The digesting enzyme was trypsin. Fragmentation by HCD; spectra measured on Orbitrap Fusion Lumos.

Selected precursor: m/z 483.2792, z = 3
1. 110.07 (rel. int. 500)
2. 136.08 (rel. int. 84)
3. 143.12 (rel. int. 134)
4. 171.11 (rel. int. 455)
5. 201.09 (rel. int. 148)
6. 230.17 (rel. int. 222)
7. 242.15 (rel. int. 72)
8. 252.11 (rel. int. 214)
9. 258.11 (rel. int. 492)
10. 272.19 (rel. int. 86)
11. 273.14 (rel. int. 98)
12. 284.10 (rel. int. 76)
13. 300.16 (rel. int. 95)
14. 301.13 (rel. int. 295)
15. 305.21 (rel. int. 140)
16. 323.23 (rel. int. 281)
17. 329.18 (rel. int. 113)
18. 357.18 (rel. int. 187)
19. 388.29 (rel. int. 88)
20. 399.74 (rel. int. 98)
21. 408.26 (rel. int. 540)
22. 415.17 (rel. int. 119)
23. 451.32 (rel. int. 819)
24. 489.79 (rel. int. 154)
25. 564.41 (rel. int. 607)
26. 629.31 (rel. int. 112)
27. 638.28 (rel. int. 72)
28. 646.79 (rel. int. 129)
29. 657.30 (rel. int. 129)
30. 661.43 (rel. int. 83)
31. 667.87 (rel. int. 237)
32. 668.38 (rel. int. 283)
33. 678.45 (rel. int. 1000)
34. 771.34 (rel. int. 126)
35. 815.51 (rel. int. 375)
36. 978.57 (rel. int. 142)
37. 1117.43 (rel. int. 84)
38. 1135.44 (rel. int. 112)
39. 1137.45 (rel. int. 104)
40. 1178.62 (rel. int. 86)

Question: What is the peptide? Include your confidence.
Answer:
- IGAEVYHNLK[+304.2071] (firm)

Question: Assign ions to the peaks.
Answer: Imm-H at 110.07, Imm-Y at 136.08, a2 at 143.12, b2 at 171.11, internal AE at 201.09, b3 at 242.15, internal HN at 252.11, internal GAE at 258.11, internal YH-CO at 273.14, internal AEV at 300.16, internal YH at 301.13, intact tag at 305.21, internal GAEV at 357.18, y4-NH3^2 at 399.74, y4^2 at 408.26, internal YHN at 415.17, y1 at 451.32, y5^2 at 489.79, y2 at 564.41, y3-NH3 at 661.43, y9^2 at 667.87, y9^2+i at 668.38, y3 at 678.45, y4 at 815.51, y5 at 978.57